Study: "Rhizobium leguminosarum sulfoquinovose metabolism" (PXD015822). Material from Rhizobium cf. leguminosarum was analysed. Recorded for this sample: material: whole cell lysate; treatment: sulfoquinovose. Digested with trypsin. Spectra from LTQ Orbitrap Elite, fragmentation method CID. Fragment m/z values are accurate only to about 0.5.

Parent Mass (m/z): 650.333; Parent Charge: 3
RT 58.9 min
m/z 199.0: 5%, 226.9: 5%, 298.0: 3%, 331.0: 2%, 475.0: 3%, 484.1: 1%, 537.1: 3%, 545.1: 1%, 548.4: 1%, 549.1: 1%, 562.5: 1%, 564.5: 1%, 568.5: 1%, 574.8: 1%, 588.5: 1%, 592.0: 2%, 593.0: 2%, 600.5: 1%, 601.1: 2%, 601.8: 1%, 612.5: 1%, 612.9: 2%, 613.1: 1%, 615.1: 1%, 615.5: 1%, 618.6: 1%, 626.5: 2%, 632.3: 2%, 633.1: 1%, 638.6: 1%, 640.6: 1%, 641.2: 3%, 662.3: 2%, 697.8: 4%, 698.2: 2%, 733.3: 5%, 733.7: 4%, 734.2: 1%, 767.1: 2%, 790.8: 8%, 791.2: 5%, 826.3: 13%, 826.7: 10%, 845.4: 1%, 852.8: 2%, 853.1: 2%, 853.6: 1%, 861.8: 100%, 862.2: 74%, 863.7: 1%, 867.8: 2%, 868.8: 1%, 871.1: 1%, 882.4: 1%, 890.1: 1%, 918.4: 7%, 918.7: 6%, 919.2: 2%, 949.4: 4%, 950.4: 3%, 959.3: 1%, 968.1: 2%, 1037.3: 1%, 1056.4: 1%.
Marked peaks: 733.3 [y13^2], 790.8 [y14^2 +D], 826.7 [y15^2 +A], 861.8 [y16^2 +A], 918.4 [y17^2 +L], 626.5 [b7]
Assignment: LLAADAAAEKLDQTDEFK (prob. 99%)
Modified residues: none
Formula: C85H137N21O31
Cleavages seen: 6 of 17